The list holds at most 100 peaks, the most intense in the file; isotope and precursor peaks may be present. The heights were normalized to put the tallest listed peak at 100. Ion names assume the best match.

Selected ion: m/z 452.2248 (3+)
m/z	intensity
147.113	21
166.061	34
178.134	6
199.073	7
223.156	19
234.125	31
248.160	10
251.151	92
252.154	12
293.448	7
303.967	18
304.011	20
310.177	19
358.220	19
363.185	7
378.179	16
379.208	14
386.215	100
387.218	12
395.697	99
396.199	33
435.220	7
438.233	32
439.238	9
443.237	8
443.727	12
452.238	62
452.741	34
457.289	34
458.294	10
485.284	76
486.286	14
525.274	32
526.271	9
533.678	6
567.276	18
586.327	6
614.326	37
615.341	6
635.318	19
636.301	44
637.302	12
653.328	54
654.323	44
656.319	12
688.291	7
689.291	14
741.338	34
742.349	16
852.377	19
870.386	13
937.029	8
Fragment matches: y1 (147.113); y2 (310.177); y4 (438.233); y5 (567.276); y7 (741.338); y8 (870.386); b4 (386.215); b5 (485.284); b6 (614.326); y6-H2O (636.301); y8-H2O (852.377); a4 (358.220); a5 (457.289); b4 isotope (387.218); y4 isotope (439.238); a5 isotope (458.294); b5 isotope (486.286); y6-H2O isotope (637.302)
Putative peptide: RASAVESSEGAYK - very strong
PTMs: none | Formula: C56H91N17O22 | Monoisotopic mass: 1353.6525 Da | Error: +0.1 ppm | Cleavages seen: 7 of 12 | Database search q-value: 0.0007 | From protein: 14-3-3 protein eta (ywhah, Q7T3G2) | Measured neutral mass: 1353.653 Da | Order taken from the database: R1-A4, G10-A11

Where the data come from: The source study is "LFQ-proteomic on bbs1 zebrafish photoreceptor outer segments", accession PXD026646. Sampled organism(s): Danio rerio. Sample conditions: material: photoreceptor outer segments (retina); genotype: wild type sibling; time: adult, 5 months; extract: sucrose gradient enriched outer segments. The enzyme used for digestion was trypsin. Mass spectrometer: Q Exactive HF. Fragmentation method: HCD.